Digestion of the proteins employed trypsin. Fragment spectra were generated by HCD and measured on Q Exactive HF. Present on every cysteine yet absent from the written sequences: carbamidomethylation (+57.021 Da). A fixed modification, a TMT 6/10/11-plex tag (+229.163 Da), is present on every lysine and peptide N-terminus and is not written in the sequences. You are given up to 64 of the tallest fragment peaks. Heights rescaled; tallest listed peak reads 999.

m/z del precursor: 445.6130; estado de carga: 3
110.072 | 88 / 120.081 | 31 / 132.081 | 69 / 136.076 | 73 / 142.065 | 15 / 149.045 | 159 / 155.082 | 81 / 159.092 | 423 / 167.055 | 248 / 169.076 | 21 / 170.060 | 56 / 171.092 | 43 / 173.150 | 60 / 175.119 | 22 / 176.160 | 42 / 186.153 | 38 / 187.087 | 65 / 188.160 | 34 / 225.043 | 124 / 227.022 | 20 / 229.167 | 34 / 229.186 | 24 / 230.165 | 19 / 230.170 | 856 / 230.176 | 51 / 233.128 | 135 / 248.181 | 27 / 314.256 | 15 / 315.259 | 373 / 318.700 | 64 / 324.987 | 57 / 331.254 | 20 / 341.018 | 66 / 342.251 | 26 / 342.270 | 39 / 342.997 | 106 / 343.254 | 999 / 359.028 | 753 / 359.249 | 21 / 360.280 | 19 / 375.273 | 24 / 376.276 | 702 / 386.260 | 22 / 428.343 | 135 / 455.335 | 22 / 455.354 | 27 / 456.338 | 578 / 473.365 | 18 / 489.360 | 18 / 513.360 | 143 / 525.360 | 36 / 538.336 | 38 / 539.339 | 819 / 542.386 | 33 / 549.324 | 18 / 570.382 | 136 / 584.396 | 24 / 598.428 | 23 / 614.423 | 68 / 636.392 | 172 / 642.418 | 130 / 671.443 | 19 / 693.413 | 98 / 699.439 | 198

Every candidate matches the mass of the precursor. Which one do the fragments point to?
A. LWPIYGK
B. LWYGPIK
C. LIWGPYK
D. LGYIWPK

C. For the b and y ions, the match counts are 2 for A, 3 for B, 9 for C and 2 for D.

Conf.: high
Fragment matches:
136.076  immonium Y
155.082  int(GP)
159.092  immonium W
230.170  intact tag
315.259  a1+
318.700  y3++
343.254  b1+
359.249  y1-NH3+
376.276  y1+
428.343  a2+
456.338  b2+
539.339  y2+
614.423  a3+
636.392  y3+
642.418  b3+
671.443  a4+
693.413  y4+
699.439  b4+